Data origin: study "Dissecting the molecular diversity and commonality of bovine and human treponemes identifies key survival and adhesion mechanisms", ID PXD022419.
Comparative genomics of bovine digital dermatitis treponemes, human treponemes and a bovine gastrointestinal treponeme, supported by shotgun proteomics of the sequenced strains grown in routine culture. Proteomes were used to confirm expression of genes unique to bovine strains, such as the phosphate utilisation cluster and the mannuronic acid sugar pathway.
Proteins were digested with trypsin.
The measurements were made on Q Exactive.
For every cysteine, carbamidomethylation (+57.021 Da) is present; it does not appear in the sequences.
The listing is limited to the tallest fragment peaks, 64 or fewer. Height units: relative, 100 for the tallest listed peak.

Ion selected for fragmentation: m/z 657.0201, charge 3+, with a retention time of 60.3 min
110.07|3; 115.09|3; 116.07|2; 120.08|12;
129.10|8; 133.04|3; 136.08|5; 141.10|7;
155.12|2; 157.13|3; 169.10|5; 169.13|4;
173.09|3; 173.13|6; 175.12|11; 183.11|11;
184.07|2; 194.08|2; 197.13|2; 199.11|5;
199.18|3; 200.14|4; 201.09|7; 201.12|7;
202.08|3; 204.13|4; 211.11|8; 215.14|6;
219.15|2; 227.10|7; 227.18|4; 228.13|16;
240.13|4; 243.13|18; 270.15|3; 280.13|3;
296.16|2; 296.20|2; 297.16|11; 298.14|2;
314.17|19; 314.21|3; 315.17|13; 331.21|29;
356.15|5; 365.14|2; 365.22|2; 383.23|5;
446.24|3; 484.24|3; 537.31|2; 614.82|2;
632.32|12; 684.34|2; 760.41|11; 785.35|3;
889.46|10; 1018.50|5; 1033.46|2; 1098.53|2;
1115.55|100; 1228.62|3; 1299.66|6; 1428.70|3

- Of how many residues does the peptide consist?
  The peptide is 17 residues long.

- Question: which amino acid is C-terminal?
  Arginine (R).

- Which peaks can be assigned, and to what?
  175.12 (y1+); 331.21 (y3+); 446.24 (y4+); 632.32 (y5+); 760.41 (y6+); 889.46 (y7+); 1018.50 (y8+); 1115.55 (y9+); 614.82 (y10++); 1299.66 (y11+); 1428.70 (y12+); 228.13 (b2+); 315.17 (b3+); 1098.53 (y9-NH3+); 211.11 (b2-NH3+); 297.16 (b3-H2O+); 298.14 (b3-NH3+); 200.14 (a2+); 173.09 (int EA-CO); 173.13 (int SL-CO); 183.11 (int SL-H2O); 184.07 (int NS-H2O); 199.11 (int PE-CO); 199.18 (int LL-CO); 201.09 (int EA); 201.12 (int SL); 202.08 (int NS); 215.14 (int LE-CO); 227.10 (int PE); 227.18 (int LL); 243.13 (int LE); 296.16 (int LEA-H2O); 296.20 (int SLL-H2O); 314.17 (int LEA); 314.21 (int SLL); 356.15 (int PEE); 484.24 (int PEEK); 785.35 (int PEEKWD)

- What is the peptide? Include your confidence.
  {"LNSLLEALPEEKWDGVR": 0.99}

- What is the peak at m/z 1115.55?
  The signal at m/z 1115.55 corresponds to y9+, namely the last 9 residues (PEEKWDGVR), charge 1+.

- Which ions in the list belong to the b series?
  b2 and b3.